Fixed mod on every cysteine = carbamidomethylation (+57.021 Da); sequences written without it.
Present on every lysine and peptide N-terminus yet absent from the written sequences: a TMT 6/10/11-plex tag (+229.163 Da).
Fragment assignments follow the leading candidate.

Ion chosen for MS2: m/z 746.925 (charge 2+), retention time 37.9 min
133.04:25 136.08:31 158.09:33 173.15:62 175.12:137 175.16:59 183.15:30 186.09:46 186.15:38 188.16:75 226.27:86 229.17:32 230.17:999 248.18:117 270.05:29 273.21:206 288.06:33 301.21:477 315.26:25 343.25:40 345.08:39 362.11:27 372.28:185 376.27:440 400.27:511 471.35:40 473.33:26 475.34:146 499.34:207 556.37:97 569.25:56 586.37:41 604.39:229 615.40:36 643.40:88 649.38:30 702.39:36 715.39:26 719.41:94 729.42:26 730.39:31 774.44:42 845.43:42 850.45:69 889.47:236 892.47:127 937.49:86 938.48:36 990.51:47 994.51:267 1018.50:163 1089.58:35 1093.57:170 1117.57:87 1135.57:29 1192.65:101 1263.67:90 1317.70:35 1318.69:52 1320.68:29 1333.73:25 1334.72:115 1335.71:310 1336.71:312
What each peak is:
- y1, 376.27
- y2, 475.34
- y3, 604.39
- y4, 719.41
- y5, 850.45
- y6, 937.49
- y7, 994.51
- y8, 1093.57
- y9, 1192.65
- b1, 301.21
- b2, 400.27
- b3, 499.34
- b4, 556.37
- b5, 643.40
- b6, 774.44
- b7, 889.47
- b8, 1018.50
- b9, 1117.57
- y3-H2O, 586.37
- y4-NH3, 702.39
- a1, 273.21
- a2, 372.28
- a3, 471.35
- a5, 615.40
- a8, 990.51
- a9, 1089.58
- cleaved tag, 230.17
Assignment: AVVGSMDEVK
Reliability: 99%
Monoisotopic mass: 1491.8373 Da; Intensity explained: 69%; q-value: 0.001; Source protein: Septin-10 (SEPTIN10, Q9P0V9); Location: 260-269; Cleavage: one end was not made by the enzyme

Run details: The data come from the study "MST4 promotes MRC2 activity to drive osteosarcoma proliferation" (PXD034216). The specimen is from Homo sapiens. Recorded for this sample: strain: SaOS-2; material: osteosarcoma cells; tmt mix: MST4 overexpression and empty vector control, three replicates each. Digest: trypsin. Data were collected with HCD fragmentation on Orbitrap Fusion.